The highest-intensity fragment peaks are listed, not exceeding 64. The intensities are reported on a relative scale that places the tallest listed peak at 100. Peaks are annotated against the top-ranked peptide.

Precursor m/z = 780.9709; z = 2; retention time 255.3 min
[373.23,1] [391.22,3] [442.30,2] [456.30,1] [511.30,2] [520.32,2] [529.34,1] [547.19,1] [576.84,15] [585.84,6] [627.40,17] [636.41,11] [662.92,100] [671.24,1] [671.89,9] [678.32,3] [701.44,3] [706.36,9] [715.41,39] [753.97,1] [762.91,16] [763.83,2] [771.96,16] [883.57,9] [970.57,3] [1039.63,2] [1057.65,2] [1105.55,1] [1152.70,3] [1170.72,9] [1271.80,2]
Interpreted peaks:
ion	m/z
y4	391.22
y7 +SSI	678.32
b2 +(tmt)-LI	456.30
b6	883.57
b7 +S	970.57
b8 +S	1057.65
b9 +I	1170.72
b10 +T	1271.80
y4-H2O	373.23
b8-H2O	1039.63
b9-H2O	1152.70
prec-H2O++	771.96
Sequence: (tmt)-LISQIVSSITASL, probability 90%
Modifications: a TMT 6/10/11-plex tag on the N-terminus
Monoisotopic mass: 1559.9337 Da
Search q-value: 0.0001
Measured neutral mass: 1559.927 Da

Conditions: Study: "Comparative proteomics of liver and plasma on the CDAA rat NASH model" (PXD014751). Sample origin: Rattus norvegicus. Proteins were cut into peptides with trypsin. The fragmentation method was CID, and the measurements were made on Orbitrap Fusion Lumos. Fragment tolerance: 0.5 m/z.